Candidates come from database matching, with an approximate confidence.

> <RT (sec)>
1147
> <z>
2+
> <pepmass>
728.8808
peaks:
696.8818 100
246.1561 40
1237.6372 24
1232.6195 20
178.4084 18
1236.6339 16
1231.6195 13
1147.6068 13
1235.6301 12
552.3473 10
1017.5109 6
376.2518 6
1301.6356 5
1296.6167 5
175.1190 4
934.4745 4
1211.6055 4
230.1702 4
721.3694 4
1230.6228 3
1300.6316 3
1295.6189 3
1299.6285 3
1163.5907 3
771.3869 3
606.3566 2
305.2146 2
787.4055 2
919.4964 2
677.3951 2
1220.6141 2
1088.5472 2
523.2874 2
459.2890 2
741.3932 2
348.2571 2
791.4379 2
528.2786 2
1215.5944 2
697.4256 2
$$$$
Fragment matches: y1 = 175.1190 | y2 = 246.1561 | whole tag = 305.2146 | a1 = 348.2571 | b1 = 376.2518 | b2-CH4SO = 459.2890 | b2 = 523.2874 | b3-CH4SO = 606.3566 | b4-CH4SO = 677.3951 | precursor-CH4SO(2+) = 696.8818 | b4 = 741.3932 | y7 = 787.4055 | b5-CH4SO = 791.4379 | b6-CH4SO = 919.4964 | y8 = 934.4745 | y9-CH4SO = 1017.5109 | b8-CH4SO = 1147.6068 | b8 = 1211.6055
What it could be:
1) [+304.2071]-AM[+15.9949]FANQLDAR - confident
PTMs: a TMTpro tag on the N-terminus and oxidation on M2
Chemical formula: C56[13C]7H102N16[15N]2O19S
Calculated monoisotopic mass: 1455.7465 Da
Precursor error: +0.4 ppm
Cleavages seen: 6 of 9
Neutral mass: 1455.747 Da

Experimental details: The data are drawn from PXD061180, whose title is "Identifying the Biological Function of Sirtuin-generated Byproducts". The analysed material came from Homo sapiens. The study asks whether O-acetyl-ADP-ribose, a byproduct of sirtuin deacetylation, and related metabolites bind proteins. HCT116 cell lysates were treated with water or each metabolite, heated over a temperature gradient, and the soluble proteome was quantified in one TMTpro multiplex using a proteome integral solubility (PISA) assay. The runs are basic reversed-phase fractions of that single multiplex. Experimental condition: strain: HCT116; material: cell lysate; extract: soluble fraction after 48-58 °C heat gradient; multiplexed treatments: water control, O-acetyl-ADP-ribose, ADP-ribose, nicotinamide, NAD, AMP (1 mM each). Proteolytic enzyme: trypsin. Measured on Orbitrap Fusion Lumos (HCD).